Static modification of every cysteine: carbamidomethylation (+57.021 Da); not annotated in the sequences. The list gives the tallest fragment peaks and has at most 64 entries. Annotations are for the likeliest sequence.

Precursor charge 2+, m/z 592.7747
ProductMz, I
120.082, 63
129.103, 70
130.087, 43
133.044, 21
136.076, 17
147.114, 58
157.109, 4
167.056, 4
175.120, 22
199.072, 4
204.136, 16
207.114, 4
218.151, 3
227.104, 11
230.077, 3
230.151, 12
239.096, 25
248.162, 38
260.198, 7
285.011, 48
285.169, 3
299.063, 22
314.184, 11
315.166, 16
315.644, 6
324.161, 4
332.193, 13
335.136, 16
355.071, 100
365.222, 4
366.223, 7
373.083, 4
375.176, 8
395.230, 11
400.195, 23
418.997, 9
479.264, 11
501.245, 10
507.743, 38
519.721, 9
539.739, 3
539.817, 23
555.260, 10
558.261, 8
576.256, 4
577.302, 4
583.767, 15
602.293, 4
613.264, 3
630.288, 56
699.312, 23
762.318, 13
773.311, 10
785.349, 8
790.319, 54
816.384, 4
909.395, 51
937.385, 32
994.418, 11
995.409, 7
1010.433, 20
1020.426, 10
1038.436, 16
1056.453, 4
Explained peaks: 120.08 [Imm-F], 129.10 [y1-18], 130.09 [y1-17], 133.04 [Imm-C(cam)], 147.11 [y1], 230.15 [y2-18], 248.16 [y2], 285.17 [b2], 315.64 [b5^2], 395.23 [y3], 400.20 [b3], 501.25 [b4], 519.72 [b8^2], 555.26 [y4], 583.77 [p-18^2], 602.29 [a5], 613.26 [b5-17], 630.29 [b5], 762.32 [a6], 785.35 [y6], 790.32 [b6], 909.40 [a7], 937.39 [b7], 1010.43 [y8-18], 1020.43 [b8-18], 1038.44 [b8]
Rank 1: RQDTECFTK
ID confidence: very high, 99%
Molecular formula: C48H77N15O18S
Calculated monoisotopic mass: 1183.5292 Da
Precursor mass error: +4.8 ppm
Matched intensity: 55%
Bonds covered: 7 of 8
Precursor neutral mass: 1183.535 Da
Order not fixed by the main ion series: R1-Q2

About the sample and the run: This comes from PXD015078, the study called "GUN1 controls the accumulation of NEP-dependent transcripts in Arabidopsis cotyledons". Organism(s): Arabidopsis thaliana. Sample conditions: strain: Col-0; genotype: wild type; material: seedlings (cotyledons); treatment: lincomycin; time: 6 days after sowing; extract: soluble protein fraction. Peptides were produced with trypsin as the protease. MS used: Q Exactive.